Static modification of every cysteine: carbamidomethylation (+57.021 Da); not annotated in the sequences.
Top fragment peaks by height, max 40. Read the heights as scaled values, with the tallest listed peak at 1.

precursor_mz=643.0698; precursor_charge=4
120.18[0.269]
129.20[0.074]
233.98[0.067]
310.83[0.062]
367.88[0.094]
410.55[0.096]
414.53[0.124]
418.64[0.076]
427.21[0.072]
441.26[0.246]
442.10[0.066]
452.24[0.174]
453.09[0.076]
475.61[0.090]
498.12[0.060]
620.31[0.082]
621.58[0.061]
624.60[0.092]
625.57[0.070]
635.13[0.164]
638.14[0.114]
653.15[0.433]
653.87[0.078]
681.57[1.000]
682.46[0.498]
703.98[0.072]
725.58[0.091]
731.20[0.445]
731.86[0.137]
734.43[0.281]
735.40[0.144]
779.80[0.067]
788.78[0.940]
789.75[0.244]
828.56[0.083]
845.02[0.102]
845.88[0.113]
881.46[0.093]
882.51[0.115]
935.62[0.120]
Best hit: HAGGEPANFLDVGGGASPDRVATAFR (prob. 90%)
Modifications: none
Chemical formula: C111H169N35O36
Calculated mass: 2568.2469 Da
Mass error: +1.2 ppm
Matched intensity: 64%
Bonds covered: 9 of 25
Order taken from the database: H1-E5, P6-A7, G14-P18, D19-R26
Annotation: 935.62 [y8], 653.15 [y13²⁺], 681.57 [y14²⁺], 731.20 [y15²⁺], 788.78 [y16²⁺], 845.02 [y17²⁺], 452.24 [b5], 620.31 [b7], 310.83 [b7²⁺], 734.43 [b8], 367.88 [b8²⁺], 881.46 [b9], 441.26 [b9²⁺], 498.12 [b10²⁺], 624.60 [y12²⁺ or b13-H2O²⁺], 120.18 [immonium F], 735.40 [b8 iso1]

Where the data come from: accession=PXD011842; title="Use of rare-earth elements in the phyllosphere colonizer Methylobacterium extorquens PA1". Sample origin: Methylorubrum extorquens PA1. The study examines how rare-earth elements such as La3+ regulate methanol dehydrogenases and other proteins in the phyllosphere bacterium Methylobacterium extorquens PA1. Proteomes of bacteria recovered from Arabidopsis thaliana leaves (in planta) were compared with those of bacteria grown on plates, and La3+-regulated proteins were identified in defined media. The sample: strain: PA1; material: bacterial cells. Proteolytic enzyme: trypsin. Note that the data were acquired on Orbitrap Fusion with HCD fragmentation. Fragment tolerance: 0.5 m/z.